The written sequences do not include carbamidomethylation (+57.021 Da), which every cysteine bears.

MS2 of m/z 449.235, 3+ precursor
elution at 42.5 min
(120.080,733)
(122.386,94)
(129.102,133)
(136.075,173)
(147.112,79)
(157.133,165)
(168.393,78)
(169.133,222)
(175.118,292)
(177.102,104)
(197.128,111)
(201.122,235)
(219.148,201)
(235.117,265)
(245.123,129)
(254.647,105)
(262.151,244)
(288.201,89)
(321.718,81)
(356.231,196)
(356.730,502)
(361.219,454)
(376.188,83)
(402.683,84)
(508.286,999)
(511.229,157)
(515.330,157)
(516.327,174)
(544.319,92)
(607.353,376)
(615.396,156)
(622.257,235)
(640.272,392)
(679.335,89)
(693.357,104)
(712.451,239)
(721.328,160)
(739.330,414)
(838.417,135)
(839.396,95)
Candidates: {"HPEFEVVFVSR": "high, 99%"}
Modified residues: none | Backbone bonds with an ion: 8 of 10 | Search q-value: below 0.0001 | Protein match: protein-disulfide reductase (CELE_R05H5.3, Q21763) | Taxon: Caenorhabditis elegans | Order not fixed by the main ion series: H1-P2, E3-F4
Explained peaks: 508.29 is y4; 120.08 is Imm-F; 361.22 is y3; 739.33 is b6; 640.27 is b5; 607.35 is y5; 175.12 is y1; 235.12 is b2; 262.15 is y2; 622.26 is b5-H2O; 721.33 is b6-H2O; 511.23 is b4; 838.42 is b7; 245.12 is y2-NH3; 254.65 is y4++; 376.19 is internal FEV

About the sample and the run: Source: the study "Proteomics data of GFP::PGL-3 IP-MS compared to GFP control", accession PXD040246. Organism of origin: Caenorhabditis elegans. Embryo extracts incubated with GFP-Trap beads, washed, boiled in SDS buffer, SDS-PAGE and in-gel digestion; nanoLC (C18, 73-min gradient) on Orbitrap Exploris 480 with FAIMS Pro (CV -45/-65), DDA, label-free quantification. Peptides were produced with trypsin as the protease. MS2 spectra: HCD, acquired on Orbitrap Exploris 480.